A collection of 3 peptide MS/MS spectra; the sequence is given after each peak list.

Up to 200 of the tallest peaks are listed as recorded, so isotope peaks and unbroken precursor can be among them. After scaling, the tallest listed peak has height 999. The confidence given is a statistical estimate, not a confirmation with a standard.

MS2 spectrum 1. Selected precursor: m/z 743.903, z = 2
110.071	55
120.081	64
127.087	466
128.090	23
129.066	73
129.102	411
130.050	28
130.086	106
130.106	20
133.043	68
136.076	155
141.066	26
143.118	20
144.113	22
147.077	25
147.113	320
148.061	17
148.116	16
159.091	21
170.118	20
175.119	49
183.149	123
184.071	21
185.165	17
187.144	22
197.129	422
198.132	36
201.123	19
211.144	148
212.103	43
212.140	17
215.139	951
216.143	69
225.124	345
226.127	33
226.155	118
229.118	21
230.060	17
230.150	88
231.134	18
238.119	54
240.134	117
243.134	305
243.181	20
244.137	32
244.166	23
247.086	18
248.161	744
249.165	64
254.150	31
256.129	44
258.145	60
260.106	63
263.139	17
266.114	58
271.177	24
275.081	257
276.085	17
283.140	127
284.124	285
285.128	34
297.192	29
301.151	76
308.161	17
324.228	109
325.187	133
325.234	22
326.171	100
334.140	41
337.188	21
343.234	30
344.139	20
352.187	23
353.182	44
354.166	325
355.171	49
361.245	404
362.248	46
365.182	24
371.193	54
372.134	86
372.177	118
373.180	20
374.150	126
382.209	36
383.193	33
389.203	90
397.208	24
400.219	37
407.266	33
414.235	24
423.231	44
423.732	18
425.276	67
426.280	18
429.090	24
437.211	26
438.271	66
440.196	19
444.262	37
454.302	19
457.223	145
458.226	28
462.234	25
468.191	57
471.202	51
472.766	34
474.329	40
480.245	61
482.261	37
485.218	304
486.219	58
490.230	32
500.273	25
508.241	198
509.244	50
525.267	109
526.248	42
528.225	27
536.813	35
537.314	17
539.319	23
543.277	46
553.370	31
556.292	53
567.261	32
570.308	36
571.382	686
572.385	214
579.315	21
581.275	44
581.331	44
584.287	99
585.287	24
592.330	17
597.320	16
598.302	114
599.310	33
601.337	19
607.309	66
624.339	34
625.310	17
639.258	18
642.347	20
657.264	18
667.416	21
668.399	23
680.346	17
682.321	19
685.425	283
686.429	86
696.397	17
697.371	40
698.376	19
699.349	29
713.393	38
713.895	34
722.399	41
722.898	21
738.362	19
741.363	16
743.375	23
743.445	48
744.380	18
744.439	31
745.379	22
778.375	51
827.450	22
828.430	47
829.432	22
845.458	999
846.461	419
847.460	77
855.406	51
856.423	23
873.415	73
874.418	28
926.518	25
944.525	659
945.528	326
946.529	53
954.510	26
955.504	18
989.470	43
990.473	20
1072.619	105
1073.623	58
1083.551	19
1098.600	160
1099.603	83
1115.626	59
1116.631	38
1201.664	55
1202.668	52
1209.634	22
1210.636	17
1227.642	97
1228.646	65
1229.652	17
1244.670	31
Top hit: ELEK[+43.0058]VC[+57.0215]NPIITK, 99%
Bonds covered: 10 of 11 | Protein match: Heat shock cognate 71 kDa protein (HSPA8, P11142) | Species: Homo sapiens | Observed mass: 1485.791 Da
Interpreted peaks:
129.10 y1-H2O
130.09 y1-NH3
130.11 y1-H2O iso1
133.04 imm. C(cam)
147.11 y1
148.12 y1 iso1
183.15 internal-PI-CO
211.14 internal-PI
212.10 internal-NP
215.14 a2
216.14 a2 iso1
225.12 b2-H2O
226.13 b2-H2O iso1
230.15 y2-H2O
231.13 y2-NH3
243.13 b2
243.18 internal-K[+43.0058]V-CO
244.14 b2 iso1
247.09 internal-C[+57.0215]N-CO
248.16 y2
249.17 y2 iso1
260.11 internal-VC[+57.0215]
271.18 internal-K[+43.0058]V
275.08 internal-C[+57.0215]N
276.09 internal-C[+57.0215]N iso1
283.14 internal-EK[+43.0058]-H2O
301.15 internal-EK[+43.0058]
324.23 internal-PII
325.19 internal-NPI
325.23 internal-PII iso1
343.23 y3-H2O
354.17 b3-H2O
355.17 b3-H2O iso1
361.25 y3
362.25 y3 iso1
372.13 internal-C[+57.0215]NP
372.18 b3
373.18 b3 iso1
374.15 internal-VC[+57.0215]N
382.21 internal-EK[+43.0058]V-H2O
400.22 internal-EK[+43.0058]V
414.24 internal-LEK[+43.0058]
423.23 y7 2+
423.73 y7 2+ iso1
425.28 internal-PIIT
426.28 internal-PIIT iso1
438.27 internal-NPII
471.20 internal-VC[+57.0215]NP
472.77 y8 2+
474.33 y4
485.22 internal-C[+57.0215]NPI
486.22 internal-C[+57.0215]NPI iso1
525.27 b4-H2O
526.25 b4-NH3
543.28 b4
553.37 y5-H2O
571.38 y5
572.39 y5 iso1
624.34 b5-H2O
642.35 b5
667.42 y6-H2O
668.40 y6-NH3
685.43 y6
686.43 y6 iso1
827.45 y7-H2O
828.43 y7-NH3
829.43 y7-NH3 iso1
845.46 y7
846.46 y7 iso1
847.46 y7 iso2
926.52 y8-H2O
944.53 y8
945.53 y8 iso1
946.53 y8 iso2
1098.60 y9-NH3
1099.60 y9-NH3 iso1
1115.63 y9
1116.63 y9 iso1
1227.64 y10-NH3
1228.65 y10-NH3 iso1
1229.65 y10-NH3 iso2
1244.67 y10

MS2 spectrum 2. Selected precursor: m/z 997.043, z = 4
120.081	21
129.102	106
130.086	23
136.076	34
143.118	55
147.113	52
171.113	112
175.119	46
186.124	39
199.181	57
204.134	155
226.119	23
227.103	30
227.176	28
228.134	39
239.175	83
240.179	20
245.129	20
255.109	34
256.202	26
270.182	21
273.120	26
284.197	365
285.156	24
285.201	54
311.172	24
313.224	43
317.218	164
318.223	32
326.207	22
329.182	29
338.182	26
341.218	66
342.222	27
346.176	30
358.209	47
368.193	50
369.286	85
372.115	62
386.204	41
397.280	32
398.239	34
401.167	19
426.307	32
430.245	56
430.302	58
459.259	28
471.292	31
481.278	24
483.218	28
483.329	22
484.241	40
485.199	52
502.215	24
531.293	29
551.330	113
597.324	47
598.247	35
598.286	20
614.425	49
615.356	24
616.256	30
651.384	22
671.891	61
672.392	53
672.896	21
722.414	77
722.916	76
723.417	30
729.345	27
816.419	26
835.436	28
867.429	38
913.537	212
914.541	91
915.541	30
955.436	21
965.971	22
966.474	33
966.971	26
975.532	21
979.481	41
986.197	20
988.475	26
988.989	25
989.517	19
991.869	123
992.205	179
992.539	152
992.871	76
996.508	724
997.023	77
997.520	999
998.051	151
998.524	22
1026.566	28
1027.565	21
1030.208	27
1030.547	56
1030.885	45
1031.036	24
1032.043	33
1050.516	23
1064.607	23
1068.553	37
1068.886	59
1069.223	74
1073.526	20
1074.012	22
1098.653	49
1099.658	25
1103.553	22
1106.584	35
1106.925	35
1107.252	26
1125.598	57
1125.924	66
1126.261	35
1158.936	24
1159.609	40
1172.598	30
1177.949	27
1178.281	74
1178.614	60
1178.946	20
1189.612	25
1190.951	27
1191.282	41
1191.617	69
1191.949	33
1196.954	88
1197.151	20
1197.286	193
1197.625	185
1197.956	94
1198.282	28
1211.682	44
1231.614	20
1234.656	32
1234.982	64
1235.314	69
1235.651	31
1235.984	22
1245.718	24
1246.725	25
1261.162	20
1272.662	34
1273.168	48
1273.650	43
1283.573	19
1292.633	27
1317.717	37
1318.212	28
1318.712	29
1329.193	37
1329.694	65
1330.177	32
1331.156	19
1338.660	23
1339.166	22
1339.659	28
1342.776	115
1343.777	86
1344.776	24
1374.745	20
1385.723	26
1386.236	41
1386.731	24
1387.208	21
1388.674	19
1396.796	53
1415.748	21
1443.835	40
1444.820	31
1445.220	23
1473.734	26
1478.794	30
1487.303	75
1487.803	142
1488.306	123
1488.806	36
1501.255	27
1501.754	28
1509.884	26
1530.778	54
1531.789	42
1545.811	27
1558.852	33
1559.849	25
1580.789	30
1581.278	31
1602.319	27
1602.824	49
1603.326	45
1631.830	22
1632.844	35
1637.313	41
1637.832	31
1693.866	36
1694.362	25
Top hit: IGIIGGTGLDDPEILEGRTEKYVDTPFGKPSDALILGK, 90%
Bonds covered: 21 of 37 | Protein match: S-methyl-5'-thioadenosine phosphorylase (MTAP, Q13126) | Species: Homo sapiens | Observed mass: 3984.143 Da
Interpreted peaks:
120.08 imm. F
129.10 y1-H2O
130.09 y1-NH3
136.08 imm. Y
143.12 a2
147.11 y1
171.11 b2
186.12 y2-H2O
199.18 internal-II-CO
204.13 y2
227.10 internal-PE
227.18 internal-II
228.13 internal-IGG
245.13 internal-PF
256.20 a3
273.12 internal-GGTG
284.20 b3
285.20 b3 iso1
317.22 y3
318.22 y3 iso1
329.18 internal-IGGT
341.22 internal-GIIG
342.22 internal-GIIG iso1
346.18 internal-TPF
369.29 a4
397.28 b4
401.17 internal-GLDD
430.25 internal-PFGK
430.30 y4
484.24 internal-PSDAL
597.32 internal-PSDALI
614.43 y6
651.38 b8-H2O
671.89 y13 2+
672.39 y13 2+ iso1
672.90 y13 2+ iso2
722.41 y14 2+
722.92 y14 2+ iso1
723.42 y14 2+ iso2
913.54 y9
914.54 y9 iso1
915.54 y9 iso2
991.87 y27 3+
992.21 y27 3+ iso1
992.54 y27 3+ iso2
992.87 y27 3+ iso3
1030.21 y28 3+
1030.55 y28 3+ iso1
1030.89 y28 3+ iso2
1068.55 y29 3+
1068.89 y29 3+ iso1
1069.22 y29 3+ iso2
1098.65 y11
1099.66 y11 iso1
1158.94 y32 3+
1177.95 y33 3+
1178.28 y33 3+ iso1
1178.61 y33 3+ iso2
1178.95 y33 3+ iso3
1196.95 y34 3+
1197.29 y34 3+ iso1
1197.63 y34 3+ iso2
1197.96 y34 3+ iso3
1234.66 y35 3+
1234.98 y35 3+ iso1
1235.31 y35 3+ iso2
1235.65 y35 3+ iso3
1245.72 y12
1246.73 y12 iso1
1261.16 y23 2+
1317.72 y24 2+
1318.21 y24 2+ iso1
1318.71 y24 2+ iso2
1342.78 y13
1343.78 y13 iso1
1344.78 y13 iso2
1443.84 y14
1478.79 y27-NH3 2+
1487.30 y27 2+
1487.80 y27 2+ iso1
1488.31 y27 2+ iso2
1488.81 y27 2+ iso3
1558.85 y15
1559.85 y15 iso1
1602.32 y29 2+
1602.82 y29 2+ iso1
1603.33 y29 2+ iso2
1632.84 b17-H2O

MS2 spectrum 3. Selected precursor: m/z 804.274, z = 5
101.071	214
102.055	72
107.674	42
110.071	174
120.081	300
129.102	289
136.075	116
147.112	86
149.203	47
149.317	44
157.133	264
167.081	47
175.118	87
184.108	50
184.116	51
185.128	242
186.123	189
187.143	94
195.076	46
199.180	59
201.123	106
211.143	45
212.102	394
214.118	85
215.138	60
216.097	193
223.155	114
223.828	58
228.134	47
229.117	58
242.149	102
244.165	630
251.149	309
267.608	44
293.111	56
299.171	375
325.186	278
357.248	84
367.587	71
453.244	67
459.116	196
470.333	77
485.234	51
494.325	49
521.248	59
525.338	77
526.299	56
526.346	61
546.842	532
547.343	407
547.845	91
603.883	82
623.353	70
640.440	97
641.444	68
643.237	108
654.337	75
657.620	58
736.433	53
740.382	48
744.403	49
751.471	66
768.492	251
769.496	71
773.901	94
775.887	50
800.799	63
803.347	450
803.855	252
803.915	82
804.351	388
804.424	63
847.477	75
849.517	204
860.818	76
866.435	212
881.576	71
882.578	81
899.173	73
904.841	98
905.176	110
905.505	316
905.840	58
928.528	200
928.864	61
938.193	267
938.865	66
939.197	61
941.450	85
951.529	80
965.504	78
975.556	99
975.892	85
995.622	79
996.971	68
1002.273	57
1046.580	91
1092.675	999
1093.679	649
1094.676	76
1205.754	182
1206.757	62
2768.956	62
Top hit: HLQLAIRNDEELNKLLGKVTIAQGGVLPNIQAVLLPK via the M+1 peak, 90%
Bonds covered: 13 of 36 | Observed mass: 4016.334 Da (M+1 peak)
Interpreted peaks:
101.07 imm. Q
102.06 imm. E
110.07 imm. H
129.10 y1-H2O
147.11 y1
214.12 internal-GGV
223.16 a2
244.17 y2
251.15 b2
299.17 internal-QAV
325.19 internal-LPN
357.25 y3
453.24 internal-PNIQ
470.33 y4
546.84 y10 2+
547.34 y10 2+ iso1
547.85 y10 2+ iso2
623.35 internal-PNIQAV
640.44 y6
641.44 y6 iso1
751.47 y7-NH3
768.49 y7
769.50 y7 iso1
773.90 b13 2+
881.58 y8
882.58 y8 iso1
904.84 b25 3+
905.18 b25 3+ iso1
905.51 b25 3+ iso2
905.84 b25 3+ iso3
975.56 b27 3+
975.89 b27 3+ iso1
995.62 y9
1092.68 y10
1093.68 y10 iso1
1094.68 y10 iso2
1205.75 y11
1206.76 y11 iso1

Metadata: The sample was sourced from Homo sapiens. Protein digestion was performed with trypsin. The fragmentation method was HCD.